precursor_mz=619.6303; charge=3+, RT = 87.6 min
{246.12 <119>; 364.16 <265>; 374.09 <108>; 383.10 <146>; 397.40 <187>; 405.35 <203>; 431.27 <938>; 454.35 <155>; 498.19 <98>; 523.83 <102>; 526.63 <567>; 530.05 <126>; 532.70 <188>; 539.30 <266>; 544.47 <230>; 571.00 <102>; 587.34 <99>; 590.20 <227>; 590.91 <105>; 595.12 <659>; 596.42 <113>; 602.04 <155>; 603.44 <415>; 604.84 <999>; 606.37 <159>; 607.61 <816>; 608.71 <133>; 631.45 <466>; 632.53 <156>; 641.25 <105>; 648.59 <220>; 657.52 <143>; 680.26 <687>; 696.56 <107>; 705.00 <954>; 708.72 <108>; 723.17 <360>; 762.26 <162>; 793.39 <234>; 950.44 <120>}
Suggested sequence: [TMT6plex]-GET[Phospho]PVNSTMSIGQAR (near certain, 99%)
Modified residues: a TMT 6/10/11-plex tag on the N-terminus and phosphorylation on T3
Mass error: -0.6 ppm
Intensity explained: 49%
Protein's organism: Mus musculus
Residues whose order the peaks leave open: G1-V5, A14-R15
Peaks accounted for:
246.12	y2
374.09	y3
431.27	y4
544.47	y5
631.45	y6
762.26	y7
950.44	y9
532.70	y10^2
793.39	b5
498.19	b7^2
657.52	b10^2
596.42	b4-H3PO4
539.30	b8-H2O^2
604.84	b9-H2O^2
648.59	b10-H2O^2
705.00	b11-H2O^2
587.34	precursor-H3PO4^3
632.53	y6+i

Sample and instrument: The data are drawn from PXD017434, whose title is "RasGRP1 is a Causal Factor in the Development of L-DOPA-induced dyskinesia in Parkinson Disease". The sample material stems from Mus musculus. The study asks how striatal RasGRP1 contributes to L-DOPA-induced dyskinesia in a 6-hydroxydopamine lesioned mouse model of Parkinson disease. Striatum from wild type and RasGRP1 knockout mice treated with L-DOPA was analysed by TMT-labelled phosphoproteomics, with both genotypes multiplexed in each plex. Proteins were subjected to digestion with trypsin. Instrument used: Orbitrap Fusion. Fragmentation used: CID. Fragments were measured at unit resolution, so match them within 0.5 m/z.